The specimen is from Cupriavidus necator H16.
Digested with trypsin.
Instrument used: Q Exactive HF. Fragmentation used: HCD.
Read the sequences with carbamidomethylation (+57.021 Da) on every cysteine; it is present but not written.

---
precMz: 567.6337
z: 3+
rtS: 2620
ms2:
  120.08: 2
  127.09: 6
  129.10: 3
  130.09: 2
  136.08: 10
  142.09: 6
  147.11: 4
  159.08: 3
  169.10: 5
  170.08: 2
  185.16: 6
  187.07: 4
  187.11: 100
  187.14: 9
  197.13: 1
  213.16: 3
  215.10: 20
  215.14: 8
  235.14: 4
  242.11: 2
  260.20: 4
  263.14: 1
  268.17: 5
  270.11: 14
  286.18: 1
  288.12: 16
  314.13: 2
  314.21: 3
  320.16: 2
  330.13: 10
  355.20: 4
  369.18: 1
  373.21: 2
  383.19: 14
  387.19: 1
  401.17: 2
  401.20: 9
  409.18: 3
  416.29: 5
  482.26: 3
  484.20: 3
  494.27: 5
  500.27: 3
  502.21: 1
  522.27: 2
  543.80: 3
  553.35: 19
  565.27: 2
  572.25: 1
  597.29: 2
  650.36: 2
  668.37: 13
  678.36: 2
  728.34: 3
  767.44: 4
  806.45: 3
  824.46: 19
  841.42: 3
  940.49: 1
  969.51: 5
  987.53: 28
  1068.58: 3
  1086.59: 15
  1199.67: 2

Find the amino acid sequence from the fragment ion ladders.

Precursor record: m/z 567.6337 | charge 3+ | neutral mass 1699.879 Da.

y series (read from the C-terminus; start 19.018, water plus a proton):
y1 147.11: +128.09 = K
y2 260.20: +113.09 = L/I
y 416.29: +156.09 = maybe R, or G + V; order not shown
y 553.35: +137.06 = H
y 668.37: +115.02 = maybe D
y 767.44: +99.07 = V
y 824.46: +57.02 = G
y 987.53: +163.07 = Y
y 1086.59: +99.06 = V
y 1199.67: +113.08 = L/I
From the last y ion to the whole peptide (MH+): 501.22 = a stretch of undetermined residues

Start at 1.007 (a proton) and follow the b series from the N-terminus:
b2 215.10: +214.09 = maybe D + V; order not shown
b3 330.13: +115.03 = D
b4 401.17: +71.04 = A
b5 502.21: +101.04 = T

Sequence with mass gaps: [gap 214.09]DATLVYGV[gap 115.02]H[gap 156.09]LK. Mass does not tell L from I, so L stands for either.

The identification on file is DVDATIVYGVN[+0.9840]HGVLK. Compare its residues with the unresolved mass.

- DV: calculated 214.095, observed 214.09
- N[+0.9840]: calculated 115.027, observed 115.02
- GV: calculated 156.090, observed 156.09
The peptide's calculated mass is 1699.878 Da.

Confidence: 0.99
Marked peaks: 129.10 is y1-H2O, 130.09 is y1-NH3, 136.08 is immonium Y, 147.11 is y1, 159.08 is int DA-CO, 185.16 is int IV-CO, 187.07 is int DA, 187.11 is a2, 187.14 is int TI-CO, 197.13 is int TI-H2O, 213.16 is int IV, 215.10 is b2, 215.14 is int TI, 235.14 is int VY-CO, 260.20 is y2, 263.14 is int VY, 268.17 is int ATI-H2O, 270.11 is int DAT-H2O, 286.18 is int ATI, 288.12 is int DAT, 314.21 is int TIV, 320.16 is int VYG, 330.13 is b3, 387.19 is int VDAT, 401.17 is b4, 401.20 is int DATI, 409.18 is int GVN[+0.9840]H, 416.29 is y4, 484.20 is b5-H2O, 494.27 is y9++, 502.21 is b5, 543.80 is y10++, 553.35 is y5, 597.29 is b6-H2O, 668.37 is y6, 767.44 is y7, 824.46 is y8, 987.53 is y9, 1086.59 is y10, 1199.67 is y11